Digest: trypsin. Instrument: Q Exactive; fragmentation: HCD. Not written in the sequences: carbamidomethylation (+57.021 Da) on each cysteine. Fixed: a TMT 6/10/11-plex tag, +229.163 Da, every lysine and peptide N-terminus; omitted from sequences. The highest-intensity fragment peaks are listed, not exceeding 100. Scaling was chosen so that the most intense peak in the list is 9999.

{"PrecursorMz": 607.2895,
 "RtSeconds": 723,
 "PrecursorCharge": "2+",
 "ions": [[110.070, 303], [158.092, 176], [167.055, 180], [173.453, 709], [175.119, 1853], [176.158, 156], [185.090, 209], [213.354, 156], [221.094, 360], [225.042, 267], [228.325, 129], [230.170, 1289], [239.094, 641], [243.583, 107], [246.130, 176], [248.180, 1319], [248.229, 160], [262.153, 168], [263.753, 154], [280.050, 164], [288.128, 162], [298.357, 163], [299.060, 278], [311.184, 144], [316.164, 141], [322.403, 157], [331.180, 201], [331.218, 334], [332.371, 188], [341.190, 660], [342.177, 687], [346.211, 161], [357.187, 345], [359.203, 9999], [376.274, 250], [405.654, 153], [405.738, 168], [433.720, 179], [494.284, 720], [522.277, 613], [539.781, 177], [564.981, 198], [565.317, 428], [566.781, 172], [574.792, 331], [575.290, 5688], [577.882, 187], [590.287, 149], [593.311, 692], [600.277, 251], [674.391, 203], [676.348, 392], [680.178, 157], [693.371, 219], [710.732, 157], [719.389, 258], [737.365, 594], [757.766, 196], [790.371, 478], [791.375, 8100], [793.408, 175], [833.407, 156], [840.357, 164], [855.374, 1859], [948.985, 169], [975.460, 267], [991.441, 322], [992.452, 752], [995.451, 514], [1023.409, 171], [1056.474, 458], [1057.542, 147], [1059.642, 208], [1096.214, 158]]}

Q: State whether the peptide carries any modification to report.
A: Yes, specifically oxidation on M4.

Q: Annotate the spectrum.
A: 175.119: y1, 262.153: y2, 359.203: y3, 522.277: b2, 593.311: b3, 855.374: b5, 158.092: y1-17, 341.190: y3-18, 342.177: y3-17, 676.348: b4-64, 791.375: b5-64, 975.460: b7-64, 331.218: a1, 494.284: a2, 565.317: a3, 575.290: precursor-64^2, 230.170: whole tag

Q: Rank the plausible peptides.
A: EYAM[+15.9949]DPSR
Match confidence: probable
Competing matches: n/a

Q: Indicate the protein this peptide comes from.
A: Nitrate reductase [NADH] 2 (NIA2, P11035), residues 270 to 277; number of other genes with the same peptide: 3.